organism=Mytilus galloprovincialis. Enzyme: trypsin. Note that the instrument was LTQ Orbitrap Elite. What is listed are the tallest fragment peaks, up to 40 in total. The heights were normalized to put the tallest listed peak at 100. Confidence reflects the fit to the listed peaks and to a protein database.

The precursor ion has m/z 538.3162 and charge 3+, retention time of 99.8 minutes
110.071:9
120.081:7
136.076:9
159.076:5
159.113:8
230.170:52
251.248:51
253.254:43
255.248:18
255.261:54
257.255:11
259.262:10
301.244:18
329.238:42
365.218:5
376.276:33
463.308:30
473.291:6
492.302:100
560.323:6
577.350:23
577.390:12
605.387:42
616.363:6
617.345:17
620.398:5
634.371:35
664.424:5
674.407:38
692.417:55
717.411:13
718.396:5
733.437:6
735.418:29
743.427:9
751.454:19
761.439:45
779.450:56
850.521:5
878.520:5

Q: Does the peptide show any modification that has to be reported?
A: Yes. Modification entry: a TMT 6/10/11-plex tag on the N-terminus and a TMT 6/10/11-plex tag on K11.

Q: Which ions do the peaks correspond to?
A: [(376.276, "y(1)+"), (463.308, "y(2)+"), (577.350, "y(3)+"), (634.371, "y(4)+"), (735.418, "y(5)+"), (329.238, "b(1)+"), (492.302, "b(2)+"), (605.387, "b(3)+"), (692.417, "b(4)+"), (779.450, "b(5)+"), (878.520, "b(6)+"), (560.323, "y(3)-NH3+"), (616.363, "y(4)-H2O+"), (617.345, "y(4)-NH3+"), (717.411, "y(5)-H2O+"), (718.396, "y(5)-NH3+"), (674.407, "b(4)-H2O+"), (761.439, "b(5)-H2O+"), (301.244, "a(1)+"), (577.390, "a(3)+"), (664.424, "a(4)+"), (751.454, "a(5)+"), (850.521, "a(6)+"), (159.076, "TG internal"), (136.076, "Y immonium"), (230.170, "tag ion")]

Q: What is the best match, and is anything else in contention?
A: (+229.16)-VYISSVTGNSK(+229.16)
Chance of being right: 99%

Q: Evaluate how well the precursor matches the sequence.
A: Compared with the calculated m/z (538.3152), the error amounts to +1.9 ppm.